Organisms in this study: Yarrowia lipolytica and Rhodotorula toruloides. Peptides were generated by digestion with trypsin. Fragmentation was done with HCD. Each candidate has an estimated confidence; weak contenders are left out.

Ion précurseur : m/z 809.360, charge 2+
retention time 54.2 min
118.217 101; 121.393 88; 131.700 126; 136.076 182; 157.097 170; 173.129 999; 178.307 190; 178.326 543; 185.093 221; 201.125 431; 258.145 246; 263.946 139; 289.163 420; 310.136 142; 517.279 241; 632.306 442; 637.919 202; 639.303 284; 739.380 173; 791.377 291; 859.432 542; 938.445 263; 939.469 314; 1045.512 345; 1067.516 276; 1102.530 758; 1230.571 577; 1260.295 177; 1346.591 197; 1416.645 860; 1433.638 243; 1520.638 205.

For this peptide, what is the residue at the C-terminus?
Residue: arginine (R).

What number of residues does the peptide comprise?
Number of residues: 14.

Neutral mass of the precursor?
1616.705 Da, calculated as (m/z − 1.00728) × 2.

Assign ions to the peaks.
289.163 (y2 +NR), 517.279 (y4 +ID), 632.306 (y5 +D), 859.432 (y7 +QV), 1045.512 (y8 +W), 1102.530 (y9 +G), 1346.591 (y11 +DE), 1433.638 (y12 +S), 185.093 (b2 +PS), 157.097 (a2)

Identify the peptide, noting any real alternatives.
PSSDEGWQVDIDNR [very strong]

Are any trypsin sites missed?
Missed cleavages: none.

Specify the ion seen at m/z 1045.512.
m/z 1045.512, ion y8, the last 8 residues (WQVDIDNR), charge 1+.

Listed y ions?
y2, y4, y5, y7, y8, y9, y11 and y12.

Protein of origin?
Pyruvate kinase (Rt10032_c21g6476, A0A511KQ11, Rhodotorula toruloides), residues 503 to 516 (not unique: other genes encoding it, 2).